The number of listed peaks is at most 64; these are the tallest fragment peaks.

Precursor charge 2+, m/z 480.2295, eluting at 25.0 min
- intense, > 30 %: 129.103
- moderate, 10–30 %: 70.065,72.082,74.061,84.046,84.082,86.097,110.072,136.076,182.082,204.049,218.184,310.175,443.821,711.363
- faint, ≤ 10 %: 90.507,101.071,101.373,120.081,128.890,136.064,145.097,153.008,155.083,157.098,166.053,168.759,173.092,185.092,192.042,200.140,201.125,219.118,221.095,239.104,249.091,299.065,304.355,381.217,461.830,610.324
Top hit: M[Oxidation]TTTGAAKY (prob. 0.99)
Modified residues: oxidation on M1; Theoretical neutral mass: 958.4430 Da; Matched intensity: 30%; Protein's organism: Homo sapiens; Observed mass: 958.444 Da; Order not fixed by the main ion series: M1-T2, T4-A6
Labelled peaks:
mz,ion
74.061,Imm-T
84.082,Imm-K-NH3
136.076,Imm-Y
182.082,y1+
185.092,b2-CH4SO+
221.095,a2+
249.091,b2+
310.175,y2+
381.217,y3+
610.324,y6+
711.363,y7+

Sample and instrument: The biological source of the sample is Homo sapiens. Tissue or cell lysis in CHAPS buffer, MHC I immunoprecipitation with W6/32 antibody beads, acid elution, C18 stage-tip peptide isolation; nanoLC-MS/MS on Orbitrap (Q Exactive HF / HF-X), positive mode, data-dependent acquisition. Recorded for this sample: extract: MHC class I immunoprecipitated peptides. The peptides went into the measurement without being digested by a protease.